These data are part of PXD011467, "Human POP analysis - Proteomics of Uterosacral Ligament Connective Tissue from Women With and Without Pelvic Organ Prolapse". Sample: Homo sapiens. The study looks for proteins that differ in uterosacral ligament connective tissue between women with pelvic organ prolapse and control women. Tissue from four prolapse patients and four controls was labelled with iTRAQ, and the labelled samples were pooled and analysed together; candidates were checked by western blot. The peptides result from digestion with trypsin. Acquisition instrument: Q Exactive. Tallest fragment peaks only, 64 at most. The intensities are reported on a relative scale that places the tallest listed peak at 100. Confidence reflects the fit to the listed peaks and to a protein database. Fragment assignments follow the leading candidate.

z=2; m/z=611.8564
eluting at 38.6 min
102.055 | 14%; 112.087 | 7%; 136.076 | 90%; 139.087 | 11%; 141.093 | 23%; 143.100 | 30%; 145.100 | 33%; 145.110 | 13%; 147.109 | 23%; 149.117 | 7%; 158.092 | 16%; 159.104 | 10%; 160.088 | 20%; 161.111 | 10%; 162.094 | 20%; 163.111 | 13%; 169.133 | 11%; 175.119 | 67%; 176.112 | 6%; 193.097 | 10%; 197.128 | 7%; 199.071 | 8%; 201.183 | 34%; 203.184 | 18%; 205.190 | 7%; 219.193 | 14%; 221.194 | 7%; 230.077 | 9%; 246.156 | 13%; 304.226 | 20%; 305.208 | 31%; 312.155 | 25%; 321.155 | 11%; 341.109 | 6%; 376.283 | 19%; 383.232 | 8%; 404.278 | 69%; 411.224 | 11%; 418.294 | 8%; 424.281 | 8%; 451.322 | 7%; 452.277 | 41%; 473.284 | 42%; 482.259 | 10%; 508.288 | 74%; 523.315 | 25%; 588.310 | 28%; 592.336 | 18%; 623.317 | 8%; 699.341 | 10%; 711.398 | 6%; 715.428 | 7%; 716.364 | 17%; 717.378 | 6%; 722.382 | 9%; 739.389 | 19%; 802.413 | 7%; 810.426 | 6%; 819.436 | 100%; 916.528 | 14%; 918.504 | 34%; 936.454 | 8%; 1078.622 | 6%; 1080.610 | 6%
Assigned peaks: y(1) (175.12); y(4) (508.29); y(5) (623.32); y(6) (722.38); y(7) (819.44); b(1) (404.28); b(4) (715.43); y(1)-17 (158.09); y(2)-17 (321.16); y(7)-17 (802.41); a(1) (376.28); int. PVD (312.16); int. PVDV (411.22); int. PVDVA (482.26); immonium R-17 (112.09); immonium Y (136.08)
Ranked matches:
1) (+304.21)-VPVDVAYR | 0.99
Modified residues: an iTRAQ 8-plex tag on the N-terminus | Bonds covered: 5 of 7 | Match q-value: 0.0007 | Observed mass: 1221.698 Da | Stretches of unproven order: V5-Y7
Likely also present: (+304.21)-FASEASGYQDNIAR/3 at m/z 611.64, with y(2) (246.16); y(4) (473.28); b(2) (523.32); y(5) (588.31); y(6) (716.36); b(4) (739.39); b(5) (810.43); y(8) (936.45)